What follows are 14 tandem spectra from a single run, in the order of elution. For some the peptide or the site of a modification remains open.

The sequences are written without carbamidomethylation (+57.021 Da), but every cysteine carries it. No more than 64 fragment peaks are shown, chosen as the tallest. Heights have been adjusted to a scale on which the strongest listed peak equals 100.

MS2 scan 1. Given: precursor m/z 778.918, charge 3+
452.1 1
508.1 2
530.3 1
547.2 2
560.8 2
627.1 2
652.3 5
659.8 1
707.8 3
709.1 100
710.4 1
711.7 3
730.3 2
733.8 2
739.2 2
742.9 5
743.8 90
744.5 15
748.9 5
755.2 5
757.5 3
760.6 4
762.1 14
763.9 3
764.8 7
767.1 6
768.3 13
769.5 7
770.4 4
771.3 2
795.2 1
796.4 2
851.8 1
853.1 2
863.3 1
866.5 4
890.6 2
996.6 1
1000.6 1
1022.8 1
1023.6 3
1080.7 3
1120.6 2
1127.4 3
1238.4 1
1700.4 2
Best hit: no peptide assigned
Precursor neutral mass: 2333.732 Da

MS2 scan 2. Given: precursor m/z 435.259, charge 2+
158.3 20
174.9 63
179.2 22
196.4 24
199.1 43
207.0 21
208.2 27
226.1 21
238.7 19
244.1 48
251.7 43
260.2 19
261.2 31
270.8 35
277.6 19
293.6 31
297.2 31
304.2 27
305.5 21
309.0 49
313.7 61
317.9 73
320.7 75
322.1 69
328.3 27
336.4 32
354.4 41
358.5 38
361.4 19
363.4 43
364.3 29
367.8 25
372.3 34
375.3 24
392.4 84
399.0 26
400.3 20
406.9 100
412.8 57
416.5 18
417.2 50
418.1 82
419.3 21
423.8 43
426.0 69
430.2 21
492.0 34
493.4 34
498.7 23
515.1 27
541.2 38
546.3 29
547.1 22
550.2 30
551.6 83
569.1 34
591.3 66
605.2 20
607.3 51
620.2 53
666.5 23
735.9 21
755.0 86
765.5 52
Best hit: not identified
Precursor neutral mass: 868.503 Da

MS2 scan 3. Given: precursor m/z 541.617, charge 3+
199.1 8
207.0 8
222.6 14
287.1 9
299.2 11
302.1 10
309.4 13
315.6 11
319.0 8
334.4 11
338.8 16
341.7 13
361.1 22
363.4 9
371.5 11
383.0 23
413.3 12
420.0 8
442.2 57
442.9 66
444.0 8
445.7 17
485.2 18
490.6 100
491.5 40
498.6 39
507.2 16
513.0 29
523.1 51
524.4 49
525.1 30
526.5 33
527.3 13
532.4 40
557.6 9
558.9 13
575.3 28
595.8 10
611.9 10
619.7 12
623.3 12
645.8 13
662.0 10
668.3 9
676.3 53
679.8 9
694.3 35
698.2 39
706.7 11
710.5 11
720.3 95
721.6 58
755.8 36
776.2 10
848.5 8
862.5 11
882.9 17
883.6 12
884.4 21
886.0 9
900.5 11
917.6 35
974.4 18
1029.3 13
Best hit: unidentified
Precursor neutral mass: 1621.829 Da

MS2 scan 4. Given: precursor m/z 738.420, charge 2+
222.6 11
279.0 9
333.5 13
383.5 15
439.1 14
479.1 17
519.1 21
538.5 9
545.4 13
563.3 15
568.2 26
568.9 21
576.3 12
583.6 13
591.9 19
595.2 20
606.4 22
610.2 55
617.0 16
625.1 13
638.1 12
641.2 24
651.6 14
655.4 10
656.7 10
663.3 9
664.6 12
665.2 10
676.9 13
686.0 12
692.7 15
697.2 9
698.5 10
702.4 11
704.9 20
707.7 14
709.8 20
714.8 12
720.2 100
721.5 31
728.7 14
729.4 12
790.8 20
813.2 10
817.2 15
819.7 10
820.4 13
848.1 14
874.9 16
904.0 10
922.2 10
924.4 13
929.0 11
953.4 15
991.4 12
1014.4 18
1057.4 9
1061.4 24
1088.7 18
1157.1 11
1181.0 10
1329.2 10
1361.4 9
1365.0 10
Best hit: unassigned
Precursor neutral mass: 1474.825 Da

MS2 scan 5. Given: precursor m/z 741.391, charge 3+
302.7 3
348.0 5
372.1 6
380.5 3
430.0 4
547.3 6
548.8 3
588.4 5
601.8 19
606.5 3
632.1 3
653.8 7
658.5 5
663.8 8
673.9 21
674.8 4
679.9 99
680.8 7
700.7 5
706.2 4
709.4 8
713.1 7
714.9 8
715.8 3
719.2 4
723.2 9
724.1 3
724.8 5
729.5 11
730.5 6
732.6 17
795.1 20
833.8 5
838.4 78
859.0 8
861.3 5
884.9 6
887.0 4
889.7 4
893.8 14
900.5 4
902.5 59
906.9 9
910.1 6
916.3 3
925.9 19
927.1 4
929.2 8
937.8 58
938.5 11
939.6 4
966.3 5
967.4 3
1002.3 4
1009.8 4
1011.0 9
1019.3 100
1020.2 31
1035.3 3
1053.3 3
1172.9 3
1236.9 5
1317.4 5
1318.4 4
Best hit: ALYAQSCLLNQVFVKDPAGK
Assignment confidence: near certain
Next best: n/a
Mods: only the fixed ones; Cleavages seen: 9 of 19; Protein match: Elongation factor Ts (tsf, B2UPX5); Protein positions: 243-262; Precursor neutral mass: 2221.151 Da
Identified fragments: y4 at 372.1 | y11^2 at 601.8 | y12^2 at 658.5 | y13^2 at 714.9 | y14^2 at 795.1 | y15^2 at 838.4 | y16^2 at 902.5 | y17^2 at 937.8 | y18^2 at 1019.3 | b5 at 547.3 | b16^2 at 925.9 | y16-H2O^2 or y16-NH3^2 at 893.8

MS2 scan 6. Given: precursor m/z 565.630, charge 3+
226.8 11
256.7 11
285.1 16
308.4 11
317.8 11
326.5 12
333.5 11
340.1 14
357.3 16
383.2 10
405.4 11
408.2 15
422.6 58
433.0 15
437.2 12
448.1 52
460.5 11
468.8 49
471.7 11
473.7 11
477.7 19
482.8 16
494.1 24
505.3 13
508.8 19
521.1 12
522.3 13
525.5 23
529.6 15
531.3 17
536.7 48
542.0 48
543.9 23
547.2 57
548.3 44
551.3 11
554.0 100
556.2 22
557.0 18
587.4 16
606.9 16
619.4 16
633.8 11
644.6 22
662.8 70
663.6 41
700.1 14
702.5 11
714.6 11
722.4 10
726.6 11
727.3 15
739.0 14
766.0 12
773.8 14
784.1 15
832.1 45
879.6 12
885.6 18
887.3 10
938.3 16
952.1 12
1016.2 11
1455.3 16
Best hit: unknown
Precursor neutral mass: 1693.868 Da

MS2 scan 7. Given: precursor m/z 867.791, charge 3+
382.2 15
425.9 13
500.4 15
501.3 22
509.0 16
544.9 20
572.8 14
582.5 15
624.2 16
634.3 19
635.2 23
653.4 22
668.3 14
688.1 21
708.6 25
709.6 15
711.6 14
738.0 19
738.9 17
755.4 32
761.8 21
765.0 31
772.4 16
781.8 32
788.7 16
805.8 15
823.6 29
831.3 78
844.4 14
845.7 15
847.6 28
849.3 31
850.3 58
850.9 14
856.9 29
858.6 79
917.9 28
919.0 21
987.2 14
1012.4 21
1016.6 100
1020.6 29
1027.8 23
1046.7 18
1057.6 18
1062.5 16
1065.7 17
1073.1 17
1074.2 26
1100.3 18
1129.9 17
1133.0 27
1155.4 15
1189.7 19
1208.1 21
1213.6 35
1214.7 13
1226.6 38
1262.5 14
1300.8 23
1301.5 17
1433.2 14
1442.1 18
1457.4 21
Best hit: VLDGAIVVFCGVAGVQPQTETVWR
Assignment confidence: very likely
Next best: n/a
Mods: only the fixed ones; Cleavages seen: 6 of 23; Protein match: Elongation factor G (fusA, B2UMU2); Protein positions: 119-142; Precursor neutral mass: 2600.351 Da
Identified fragments: y8 at 1016.6 | y9^2 at 572.8 | y15^2 at 844.4 | y16^2 at 917.9 | b7 at 668.3 | b13 at 1301.5 | y14-H2O^2 at 755.4 | b21-H2O^2 at 1062.5

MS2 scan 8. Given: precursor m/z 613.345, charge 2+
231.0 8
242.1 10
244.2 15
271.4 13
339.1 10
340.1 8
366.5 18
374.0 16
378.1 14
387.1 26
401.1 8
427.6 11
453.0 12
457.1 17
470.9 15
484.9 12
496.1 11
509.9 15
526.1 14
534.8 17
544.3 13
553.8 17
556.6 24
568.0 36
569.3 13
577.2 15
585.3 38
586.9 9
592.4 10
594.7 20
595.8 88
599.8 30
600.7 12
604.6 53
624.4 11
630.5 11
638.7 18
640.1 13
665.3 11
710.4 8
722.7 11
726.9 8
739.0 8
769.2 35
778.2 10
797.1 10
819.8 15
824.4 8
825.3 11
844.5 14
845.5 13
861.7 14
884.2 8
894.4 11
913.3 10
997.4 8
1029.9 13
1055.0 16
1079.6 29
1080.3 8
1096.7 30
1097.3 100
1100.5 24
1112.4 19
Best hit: unassigned
Precursor neutral mass: 1224.675 Da

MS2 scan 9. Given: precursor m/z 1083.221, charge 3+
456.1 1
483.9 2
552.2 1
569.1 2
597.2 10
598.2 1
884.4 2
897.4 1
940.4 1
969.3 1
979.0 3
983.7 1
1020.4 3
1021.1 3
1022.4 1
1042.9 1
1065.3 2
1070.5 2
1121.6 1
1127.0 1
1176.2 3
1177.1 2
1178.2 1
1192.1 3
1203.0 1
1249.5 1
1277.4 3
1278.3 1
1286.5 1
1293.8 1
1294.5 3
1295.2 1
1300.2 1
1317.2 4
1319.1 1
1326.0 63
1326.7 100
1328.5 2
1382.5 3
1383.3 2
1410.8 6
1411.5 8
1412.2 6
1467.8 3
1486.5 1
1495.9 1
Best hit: LAELGIPGNMIVSM(ox)DTPLFELVEGEGDKEK
Assignment confidence: likely
Next best: LAELGIPGNM(ox)IVSMDTPLFELVEGEGDKEK - long shot
Protein match: DNA gyrase subunit B (gyrB, B2URM5); Protein positions: 729-758; Precursor neutral mass: 3246.641 Da
Identified fragments (first sequence): y18^2 at 1020.4 | y21^2 at 1192.1 | y24^2 at 1326.0 | y25^2 at 1382.5 | y26^2 at 1411.5 | y27^2 at 1467.8 | y27^3 at 979.0 | b6 at 597.2 | y24-H2O^2 at 1317.2 | b6 isotope at 598.2

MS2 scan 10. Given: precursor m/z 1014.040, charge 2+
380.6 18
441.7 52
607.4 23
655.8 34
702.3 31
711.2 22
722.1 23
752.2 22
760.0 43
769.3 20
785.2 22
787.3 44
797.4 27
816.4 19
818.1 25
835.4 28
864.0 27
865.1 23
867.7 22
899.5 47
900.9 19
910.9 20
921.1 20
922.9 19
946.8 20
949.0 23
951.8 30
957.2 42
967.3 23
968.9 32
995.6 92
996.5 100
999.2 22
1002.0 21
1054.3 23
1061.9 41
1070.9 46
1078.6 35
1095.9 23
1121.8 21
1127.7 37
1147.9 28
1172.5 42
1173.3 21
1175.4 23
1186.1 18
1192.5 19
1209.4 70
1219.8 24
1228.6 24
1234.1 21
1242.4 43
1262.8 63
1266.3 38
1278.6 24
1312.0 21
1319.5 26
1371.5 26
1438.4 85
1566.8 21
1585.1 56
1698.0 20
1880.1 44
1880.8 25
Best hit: no confident match
Precursor neutral mass: 2026.065 Da

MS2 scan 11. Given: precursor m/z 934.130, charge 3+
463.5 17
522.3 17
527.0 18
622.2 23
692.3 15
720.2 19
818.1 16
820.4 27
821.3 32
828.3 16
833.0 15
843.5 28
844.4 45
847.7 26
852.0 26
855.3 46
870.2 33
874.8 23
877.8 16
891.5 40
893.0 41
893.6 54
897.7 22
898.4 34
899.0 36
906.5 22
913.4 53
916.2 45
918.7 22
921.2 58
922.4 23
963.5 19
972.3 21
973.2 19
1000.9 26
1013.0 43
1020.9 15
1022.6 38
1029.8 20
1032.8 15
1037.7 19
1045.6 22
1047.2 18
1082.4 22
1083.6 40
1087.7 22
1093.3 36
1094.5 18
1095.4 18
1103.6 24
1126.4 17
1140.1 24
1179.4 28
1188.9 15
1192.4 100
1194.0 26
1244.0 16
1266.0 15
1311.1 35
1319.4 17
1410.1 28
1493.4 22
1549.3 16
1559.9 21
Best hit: LDGLPVYVTPGSCGLGTLSMFLNTCK
Assignment confidence: very likely
Next best: n/a
Mods: only the fixed ones; Cleavages seen: 5 of 25; Protein match: Methylmalonyl-CoA mutase (Amuc_1984, B2UNS9); Protein positions: 143-168; Precursor neutral mass: 2799.368 Da
Identified fragments: y4 at 522.3 | y7 at 913.4 | y20^2 at 1103.6 | b17^2 at 844.4 | b21^2 at 1083.6 | b22^2 at 1140.1

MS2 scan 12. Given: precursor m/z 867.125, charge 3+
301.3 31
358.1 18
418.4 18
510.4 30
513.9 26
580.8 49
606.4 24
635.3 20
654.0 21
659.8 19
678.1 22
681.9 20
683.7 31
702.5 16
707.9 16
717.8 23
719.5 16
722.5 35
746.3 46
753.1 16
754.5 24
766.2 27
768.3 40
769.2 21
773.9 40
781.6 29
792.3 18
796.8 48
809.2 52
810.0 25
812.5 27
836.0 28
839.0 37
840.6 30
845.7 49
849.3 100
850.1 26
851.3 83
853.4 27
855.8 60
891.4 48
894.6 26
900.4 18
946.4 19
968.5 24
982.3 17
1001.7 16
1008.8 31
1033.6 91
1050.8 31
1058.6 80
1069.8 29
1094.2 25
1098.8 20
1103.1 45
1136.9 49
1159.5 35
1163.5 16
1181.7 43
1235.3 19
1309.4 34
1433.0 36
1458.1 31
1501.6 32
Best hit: unknown
Precursor neutral mass: 2598.353 Da

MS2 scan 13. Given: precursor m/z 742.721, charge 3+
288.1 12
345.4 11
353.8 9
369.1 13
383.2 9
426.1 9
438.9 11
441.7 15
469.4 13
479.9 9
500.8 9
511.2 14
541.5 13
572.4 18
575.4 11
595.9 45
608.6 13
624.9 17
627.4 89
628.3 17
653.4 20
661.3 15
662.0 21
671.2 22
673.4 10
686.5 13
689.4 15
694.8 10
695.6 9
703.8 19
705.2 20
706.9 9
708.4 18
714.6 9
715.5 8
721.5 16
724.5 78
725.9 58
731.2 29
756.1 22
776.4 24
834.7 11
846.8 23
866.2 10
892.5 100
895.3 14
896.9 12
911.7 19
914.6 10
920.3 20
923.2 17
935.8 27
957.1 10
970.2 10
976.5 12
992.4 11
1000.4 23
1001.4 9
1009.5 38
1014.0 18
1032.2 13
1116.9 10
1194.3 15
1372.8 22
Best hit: TVSTWNGFLREEFTIGGRR
Assignment confidence: likely
Next best: n/a
Precursor neutral mass: 2225.141 Da
Identified fragments: y16^2 at 970.2 | y17^2 at 1014.0 | b3 at 288.1 | b5 at 575.4 | b6 at 689.4 | b16^2 at 920.3

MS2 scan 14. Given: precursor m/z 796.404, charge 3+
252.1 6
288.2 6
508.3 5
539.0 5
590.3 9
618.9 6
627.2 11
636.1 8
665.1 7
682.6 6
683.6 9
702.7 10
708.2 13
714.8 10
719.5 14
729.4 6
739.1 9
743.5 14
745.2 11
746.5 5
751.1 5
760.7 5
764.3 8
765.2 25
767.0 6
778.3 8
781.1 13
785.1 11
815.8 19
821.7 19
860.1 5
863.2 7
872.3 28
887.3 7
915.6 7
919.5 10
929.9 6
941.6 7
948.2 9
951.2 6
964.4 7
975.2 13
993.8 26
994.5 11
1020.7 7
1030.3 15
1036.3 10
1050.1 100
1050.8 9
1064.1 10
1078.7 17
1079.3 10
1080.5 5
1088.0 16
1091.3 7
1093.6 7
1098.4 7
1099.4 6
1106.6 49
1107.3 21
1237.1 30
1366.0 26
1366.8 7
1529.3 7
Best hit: VIDPWGGSYYVEYLTNELIR
Assignment confidence: very likely
Next best: n/a
Mods: none; Cleavages seen: 11 of 19; Protein match: methylmalonyl-CoA mutase (Amuc_1983, B2UNS8); Protein positions: 390-409; Precursor neutral mass: 2386.190 Da
Identified fragments: y2 at 288.2 | y6 at 745.2 | y17^2 at 1030.3 | y18^2 at 1088.0 | b9 at 975.2 | b11 at 1237.1 | b12^2 at 683.6 | b13^2 at 765.2 | b14^2 at 821.7 | b15^2 at 872.3 | b17^2 at 993.8 | b18^2 at 1050.1 | b19^2 at 1106.6 | y5-NH3 at 627.2 | b15-H2O^2 at 863.2 | y18-NH3^2 or y18-H2O^2 at 1079.3

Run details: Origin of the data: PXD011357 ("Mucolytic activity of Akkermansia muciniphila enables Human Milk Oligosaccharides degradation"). Source organism: Akkermansia muciniphila ATCC BAA-835. Cell pellets lysed in SDS/DTT buffer by sonication; 40 µg protein run on a Bis-Tris gel, each lane cut into 3 slices, in-gel trypsin digestion; nLC-MS/MS on LTQ-Orbitrap XL, MaxQuant label-free quantification. Experimental condition: strain: Muc T (ATCC BAA-835); material: cells; genotype: wild type; medium: basal medium with 0.5% purified mucin; time: 15 h. Proteins were cut into peptides with trypsin. Precursors were fragmented using CID. MS2 resolution: low (0.5 m/z tolerance).